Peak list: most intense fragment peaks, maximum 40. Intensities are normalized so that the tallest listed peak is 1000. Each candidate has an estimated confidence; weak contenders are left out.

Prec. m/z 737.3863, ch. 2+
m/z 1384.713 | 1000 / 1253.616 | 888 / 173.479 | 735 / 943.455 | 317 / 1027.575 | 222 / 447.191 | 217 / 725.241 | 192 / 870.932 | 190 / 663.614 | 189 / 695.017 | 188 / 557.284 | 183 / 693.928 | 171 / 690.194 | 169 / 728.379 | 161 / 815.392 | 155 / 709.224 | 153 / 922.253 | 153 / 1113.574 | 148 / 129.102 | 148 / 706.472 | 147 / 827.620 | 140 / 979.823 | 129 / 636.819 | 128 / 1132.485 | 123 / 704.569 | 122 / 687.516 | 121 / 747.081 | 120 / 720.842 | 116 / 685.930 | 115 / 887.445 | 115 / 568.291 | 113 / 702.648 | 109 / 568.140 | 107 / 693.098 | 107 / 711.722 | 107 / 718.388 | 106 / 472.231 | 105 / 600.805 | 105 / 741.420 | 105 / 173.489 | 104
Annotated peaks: y12+ = 1027.575, b4+ = 447.191, b8+ = 815.392, b10+ +AG = 943.455, b15+ = 1384.713, b14-H2O+ = 1253.616, parent-H2O++ = 728.379
Candidate: M[Oxidation]VAEPGTIAGVASALA
Assignment confidence: 0.90
Runners-up: none in contention
Modifications: oxidation on M1; Formula: C63H108N16O22S; Precursor error: +2.4 ppm; Matched intensity: 37%; Cleavages seen: 4 of 15; Protein match: CD99 antigen-like protein 2 (CD99L2, Q8TCZ2); Species: Homo sapiens; Neutral mass: 1472.758 Da

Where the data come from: Biological source: Homo sapiens. Sample conditions: run type: fraction series; strain: SK-N-MC expressing HLA-A*02:01; material: cells; health: Ewing sarcoma; treatment: untreated; extract: HLA class I peptides (bb7.2 immunoprecipitation); fraction: 9. The workflow contained no protease digestion step. Spectra from Orbitrap Fusion.